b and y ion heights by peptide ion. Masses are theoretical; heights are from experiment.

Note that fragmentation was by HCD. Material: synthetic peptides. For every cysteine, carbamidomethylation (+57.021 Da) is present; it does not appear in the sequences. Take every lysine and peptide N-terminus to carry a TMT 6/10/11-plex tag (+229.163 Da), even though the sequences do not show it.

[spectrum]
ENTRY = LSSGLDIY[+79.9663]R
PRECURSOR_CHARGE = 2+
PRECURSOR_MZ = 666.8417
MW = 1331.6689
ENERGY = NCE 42
Mass | norm. int. | ion
--- | --- | ---
175.119 | 849 | y1
343.254 | 460 | b1
418.149 | 170 | y2
430.286 | 210 | b2
517.318 | 110 | b3
531.233 | 999 | y3
574.340 | 380 | b4
646.260 | 90 | y4
687.424 | 140 | b5
759.344 | 40 | y5
802.451 | 929 | b6
816.365 | 80 | y6
903.397 | 80 | y7
915.535 | 70 | b7
990.429 | 170 | y8

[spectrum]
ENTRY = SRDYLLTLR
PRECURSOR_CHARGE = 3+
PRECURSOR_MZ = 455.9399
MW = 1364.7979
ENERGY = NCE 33
Mass | norm. int. | ion
--- | --- | ---
175.119 | 940 | y1
237.155 | 176 | b2^2
288.203 | 118 | y2
294.669 | 999 | b3^2
376.200 | 176 | b4^2
389.251 | 588 | y3
432.742 | 353 | b5^2
489.285 | 529 | b6^2
502.335 | 999 | y4
539.808 | 764 | b7^2
596.350 | 294 | b8^2
615.419 | 353 | y5
778.482 | 411 | y6
864.478 | 59 | b5
893.509 | 118 | y7

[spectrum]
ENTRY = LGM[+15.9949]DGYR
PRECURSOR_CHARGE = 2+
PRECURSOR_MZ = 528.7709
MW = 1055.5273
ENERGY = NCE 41
Mass | norm. int. | ion
--- | --- | ---
175.119 | 440 | y1
338.182 | 30 | y2
343.254 | 150 | b1
395.204 | 999 | y3
400.276 | 130 | b2
510.231 | 100 | y4
547.311 | 30 | b3
662.338 | 40 | b4
714.288 | 10 | y6
719.360 | 40 | b5

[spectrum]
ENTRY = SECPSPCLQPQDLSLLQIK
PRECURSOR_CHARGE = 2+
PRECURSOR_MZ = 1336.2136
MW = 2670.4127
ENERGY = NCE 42
Mass | norm. int. | ion
--- | --- | ---
317.202 | 300 | b1
376.276 | 969 | y1
446.245 | 849 | b2
489.360 | 400 | y2
606.275 | 999 | b3
617.418 | 390 | y3
703.328 | 140 | b4
730.502 | 330 | y4
790.360 | 569 | b5
843.586 | 150 | y5
930.619 | 120 | y6
1043.703 | 160 | y7
1047.444 | 230 | b7
1160.528 | 110 | b8
1288.586 | 140 | b9
1383.841 | 110 | y10

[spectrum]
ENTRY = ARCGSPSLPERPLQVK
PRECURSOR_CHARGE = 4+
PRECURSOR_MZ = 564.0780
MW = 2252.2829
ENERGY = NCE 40
Mass | norm. int. | ion
--- | --- | ---
229.158 | 110 | b2^2
301.207 | 60 | b1
309.173 | 40 | b3^2
337.684 | 50 | b4^2
376.276 | 599 | y1
381.200 | 160 | b5^2
399.250 | 40 | y8^3
407.273 | 40 | y5^2
429.726 | 20 | b6^2
457.308 | 40 | b2
473.242 | 470 | b7^2
475.344 | 340 | y2
480.924 | 160 | b11^3
485.324 | 160 | y6^2
513.275 | 20 | b12^3
529.784 | 529 | b8^2
549.845 | 60 | y7^2
578.311 | 40 | b9^2
593.656 | 80 | b14^3
598.372 | 999 | y8^2
599.668 | 20 | y14^3
603.403 | 250 | y3
617.339 | 40 | b3
626.679 | 30 | b15^3
642.832 | 180 | b10^2
654.914 | 160 | y9^2
674.361 | 30 | b4
698.430 | 300 | y10^2
716.487 | 80 | y4
720.883 | 20 | b11^2
746.956 | 519 | y11^2
761.393 | 80 | b5
769.409 | 80 | b12^2
790.472 | 70 | y12^2
813.540 | 400 | y5
818.983 | 80 | y13^2
825.951 | 30 | b13^2
889.980 | 90 | b14^2
898.998 | 70 | y14^2
945.477 | 140 | b7
1058.561 | 120 | b8
1195.736 | 40 | y8
1284.657 | 30 | b10

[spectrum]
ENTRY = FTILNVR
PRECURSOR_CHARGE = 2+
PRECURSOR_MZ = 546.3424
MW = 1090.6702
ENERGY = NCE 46
Mass | norm. int. | ion
--- | --- | ---
175.119 | 999 | y1
274.187 | 150 | y2
377.239 | 380 | b1
388.230 | 120 | y3
478.286 | 979 | b2
501.314 | 80 | y4
591.370 | 719 | b3
614.398 | 60 | y5
704.454 | 280 | b4
715.446 | 120 | y6
818.497 | 100 | b5